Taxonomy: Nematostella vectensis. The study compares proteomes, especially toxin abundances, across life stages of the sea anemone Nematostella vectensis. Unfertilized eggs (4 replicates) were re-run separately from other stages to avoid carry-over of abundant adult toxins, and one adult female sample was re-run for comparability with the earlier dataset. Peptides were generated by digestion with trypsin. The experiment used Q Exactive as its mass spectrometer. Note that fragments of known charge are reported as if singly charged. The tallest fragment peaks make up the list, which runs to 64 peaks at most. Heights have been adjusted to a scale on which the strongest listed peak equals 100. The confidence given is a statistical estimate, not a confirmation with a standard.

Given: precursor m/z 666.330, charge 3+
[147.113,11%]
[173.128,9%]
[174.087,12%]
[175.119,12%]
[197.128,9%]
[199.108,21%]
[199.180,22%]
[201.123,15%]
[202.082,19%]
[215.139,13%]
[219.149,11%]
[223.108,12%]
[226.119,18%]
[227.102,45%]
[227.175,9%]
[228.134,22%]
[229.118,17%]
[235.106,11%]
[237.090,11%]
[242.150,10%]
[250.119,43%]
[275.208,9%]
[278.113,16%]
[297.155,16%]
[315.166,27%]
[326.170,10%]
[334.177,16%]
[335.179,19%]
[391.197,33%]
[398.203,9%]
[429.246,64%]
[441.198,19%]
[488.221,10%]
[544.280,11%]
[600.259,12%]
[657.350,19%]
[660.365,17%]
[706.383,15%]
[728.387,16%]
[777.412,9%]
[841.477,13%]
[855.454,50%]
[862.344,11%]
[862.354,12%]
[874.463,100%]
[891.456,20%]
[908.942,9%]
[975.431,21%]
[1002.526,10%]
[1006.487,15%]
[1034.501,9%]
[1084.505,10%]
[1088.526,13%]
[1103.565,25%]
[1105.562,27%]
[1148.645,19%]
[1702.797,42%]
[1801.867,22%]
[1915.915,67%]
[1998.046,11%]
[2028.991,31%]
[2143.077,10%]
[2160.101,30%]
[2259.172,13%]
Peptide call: NYFNSIGAQFPVDGDKPK
Confidence: about even, 60%
Also possible: something else - about even, 40%
Interpreted peaks: 147.113 y1, 250.119 a2, 278.113 b2, 855.454 y8, 1002.526 y9